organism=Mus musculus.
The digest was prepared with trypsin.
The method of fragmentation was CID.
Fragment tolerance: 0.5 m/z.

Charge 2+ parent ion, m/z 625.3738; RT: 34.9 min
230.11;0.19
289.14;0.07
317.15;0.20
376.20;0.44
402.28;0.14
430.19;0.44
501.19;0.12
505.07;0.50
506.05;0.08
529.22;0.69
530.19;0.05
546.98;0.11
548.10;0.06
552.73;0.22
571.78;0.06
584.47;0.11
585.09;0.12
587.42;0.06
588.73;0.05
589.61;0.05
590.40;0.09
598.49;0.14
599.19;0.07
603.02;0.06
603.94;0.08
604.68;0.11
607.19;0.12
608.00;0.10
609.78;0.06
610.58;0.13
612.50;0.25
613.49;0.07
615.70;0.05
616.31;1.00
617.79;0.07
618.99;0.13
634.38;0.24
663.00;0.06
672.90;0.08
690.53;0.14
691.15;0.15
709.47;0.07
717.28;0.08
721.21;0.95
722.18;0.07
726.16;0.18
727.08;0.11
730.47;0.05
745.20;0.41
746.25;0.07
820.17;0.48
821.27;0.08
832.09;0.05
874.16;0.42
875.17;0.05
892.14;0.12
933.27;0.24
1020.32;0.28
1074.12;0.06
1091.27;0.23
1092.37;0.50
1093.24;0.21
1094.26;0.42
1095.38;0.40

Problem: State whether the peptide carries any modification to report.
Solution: Affirmative: a TMT 6/10/11-plex tag on the N-terminus and a TMT 6/10/11-plex tag on K7.

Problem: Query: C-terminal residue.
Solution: It is lysine (K).

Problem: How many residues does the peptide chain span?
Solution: 7 amino acid residues.

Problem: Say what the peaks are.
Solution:
a(1) 289.14
b(1) 317.15
y(1) 376.20
a(2) 402.28
b(2) 430.19
a(3) 501.19
y(2) 505.07
y(2) iso1 506.05
b(3) 529.22
b(3) iso1 530.19
y(3) 634.38
a(5) 717.28
y(4) 721.21
y(4) iso1 722.18
b(5) 745.20
b(5) iso1 746.25
y(5) 820.17
y(5) iso1 821.27
b(6) 874.16
b(6) iso1 875.17
y(6) 933.27

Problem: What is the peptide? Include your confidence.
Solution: (tmt)-SLVSEEK(tmt)
How sure: near certain

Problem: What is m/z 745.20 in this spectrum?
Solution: Ion b(5) is the peak at m/z 745.20: the first 5 residues (SLVSE), charge 1+.

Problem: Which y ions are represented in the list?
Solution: y1, y2, y3, y4, y5 and y6.

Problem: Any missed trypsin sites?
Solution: No, none.

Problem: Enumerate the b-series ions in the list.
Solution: b1, b2, b3, b5 and b6.